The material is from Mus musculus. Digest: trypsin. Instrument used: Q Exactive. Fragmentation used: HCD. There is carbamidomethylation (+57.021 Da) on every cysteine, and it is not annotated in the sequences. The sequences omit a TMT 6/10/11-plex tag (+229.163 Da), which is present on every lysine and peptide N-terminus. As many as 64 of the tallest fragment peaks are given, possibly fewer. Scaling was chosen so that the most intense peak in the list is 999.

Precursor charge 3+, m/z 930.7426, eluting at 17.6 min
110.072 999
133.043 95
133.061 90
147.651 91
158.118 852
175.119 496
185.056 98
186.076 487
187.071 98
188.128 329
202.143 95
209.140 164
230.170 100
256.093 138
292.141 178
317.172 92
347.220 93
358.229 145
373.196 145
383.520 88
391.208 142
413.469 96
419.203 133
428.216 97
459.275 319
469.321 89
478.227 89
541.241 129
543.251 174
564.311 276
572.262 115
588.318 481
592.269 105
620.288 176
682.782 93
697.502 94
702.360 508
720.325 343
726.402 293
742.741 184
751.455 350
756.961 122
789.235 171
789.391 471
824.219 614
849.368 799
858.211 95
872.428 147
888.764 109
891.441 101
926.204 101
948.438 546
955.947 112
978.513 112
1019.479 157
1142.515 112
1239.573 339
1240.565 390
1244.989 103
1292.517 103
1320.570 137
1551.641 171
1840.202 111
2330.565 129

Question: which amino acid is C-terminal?
Arginine (R)

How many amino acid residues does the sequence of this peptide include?
23 residues in total.

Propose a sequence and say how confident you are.
QTENSTEDADCAPGHVEQNTSDR (confidence 99%)

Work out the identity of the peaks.
110.072 is Imm-H | 133.043 is Imm-C(cam) | 175.119 is y1 | 187.071 is int. DA | 230.170 is intact tag | 292.141 is int. PGH | 358.229 is b1 | 391.208 is int. PGHV | 459.275 is b2 | 478.227 is y4 | 543.251 is y9²⁺ | 588.318 is b3 | 592.269 is y5 | 620.288 is y11²⁺ | 702.360 is b4 | 720.325 is y6 | 789.391 is b5 | 849.368 is y7 | 872.428 is b6-H2O | 948.438 is y8 | 1019.479 is b7 | 1142.515 is y10 | 1239.573 is y11 | 1320.570 is b10 | 1551.641 is b12

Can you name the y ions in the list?
y1, y4, y5, y6, y7, y8, y9, y10 and y11.